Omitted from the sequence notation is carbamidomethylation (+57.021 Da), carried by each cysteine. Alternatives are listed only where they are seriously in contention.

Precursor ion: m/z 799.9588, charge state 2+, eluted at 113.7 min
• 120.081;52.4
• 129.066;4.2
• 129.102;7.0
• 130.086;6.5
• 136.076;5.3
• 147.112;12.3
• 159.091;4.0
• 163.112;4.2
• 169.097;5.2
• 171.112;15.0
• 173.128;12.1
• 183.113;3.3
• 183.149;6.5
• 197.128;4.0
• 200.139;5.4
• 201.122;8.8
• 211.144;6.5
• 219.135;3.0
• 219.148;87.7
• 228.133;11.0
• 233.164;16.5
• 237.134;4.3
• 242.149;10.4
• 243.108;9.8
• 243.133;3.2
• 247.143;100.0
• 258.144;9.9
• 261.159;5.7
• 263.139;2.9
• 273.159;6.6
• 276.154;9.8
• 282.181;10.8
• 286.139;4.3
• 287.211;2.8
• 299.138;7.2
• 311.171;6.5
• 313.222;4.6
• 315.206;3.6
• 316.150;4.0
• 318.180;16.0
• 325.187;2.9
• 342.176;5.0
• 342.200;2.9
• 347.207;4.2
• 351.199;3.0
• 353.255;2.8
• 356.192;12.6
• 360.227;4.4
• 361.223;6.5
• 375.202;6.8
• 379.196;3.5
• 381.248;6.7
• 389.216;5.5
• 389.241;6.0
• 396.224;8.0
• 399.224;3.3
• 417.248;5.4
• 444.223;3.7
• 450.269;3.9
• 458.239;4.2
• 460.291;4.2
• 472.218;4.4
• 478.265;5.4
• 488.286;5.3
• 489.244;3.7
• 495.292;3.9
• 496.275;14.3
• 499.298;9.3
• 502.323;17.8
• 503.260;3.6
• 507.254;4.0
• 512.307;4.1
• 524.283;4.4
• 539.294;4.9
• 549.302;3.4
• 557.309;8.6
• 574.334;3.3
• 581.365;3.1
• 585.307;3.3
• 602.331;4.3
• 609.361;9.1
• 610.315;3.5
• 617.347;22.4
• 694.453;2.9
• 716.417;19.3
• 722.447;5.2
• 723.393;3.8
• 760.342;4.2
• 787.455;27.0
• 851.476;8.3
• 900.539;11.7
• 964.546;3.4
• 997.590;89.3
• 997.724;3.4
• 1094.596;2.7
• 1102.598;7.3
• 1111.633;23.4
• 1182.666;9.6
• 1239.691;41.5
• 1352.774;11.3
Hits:
  VFIGANPLAVDLLEK [confident]
PTMs: none; Monoisotopic mass: 1597.9079 Da; Share of listed intensity explained: 76%; Bond coverage: 13 of 14; Taxon: Homo sapiens; Termini: one end was not made by the enzyme
Peak assignments: 147.112 [y1], 276.154 [y2], 389.241 [y3], 502.323 [y4], 617.347 [y5], 716.417 [y6], 787.455 [y7], 900.539 [y8], 997.590 [y9], 499.298 [y9++], 1111.633 [y10], 1182.666 [y11], 1239.691 [y12], 1352.774 [y13], 247.143 [b2], 360.227 [b3], 417.248 [b4], 488.286 [b5], 602.331 [b6], 129.102 [y1-H2O], 130.086 [y1-NH3], 258.144 [y2-H2O], 585.307 [b6-NH3], 219.148 [a2], 460.291 [a5], 574.334 [a6], 129.066 [int(GA)], 171.112 [int(IG)], 183.149 [int(PL-CO)], 211.144 [int(PL)], 233.164 [int(FI-CO)], 242.149 [int(IGA)], 243.108 [int(GAN)], 243.133 [int(LE)], 261.159 [int(FI)], 282.181 [int(PLA)], 286.139 [int(AVD)], 318.180 [int(FIG)], 325.187 [int(NPL)], 342.200 [int(DLL)], 356.192 [int(IGAN)], 381.248 [int(PLAV)], 389.216 [int(FIGA)], 396.224 [int(ANPL)], 399.224 [int(LAVD)], 496.275 [int(PLAVD)], 609.361 [int(PLAVDL)], 120.081 [immonium F]

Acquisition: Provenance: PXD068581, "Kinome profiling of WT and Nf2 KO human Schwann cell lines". The sample under study is from Homo sapiens. Conditions of this sample: strain: hTERT ipn02.3 2lambda Schwann cell line; material: cultured Schwann cells; genotype: NF2 knockout; clone: NF2 knockout clone 3; medium: DMEM with 10% fetal bovine serum; extract: multiplexed kinase inhibitor bead (MIB) enrichment. Enzyme used for proteolysis: trypsin. Fragmentation was carried out by HCD, with Q Exactive HF as the instrument.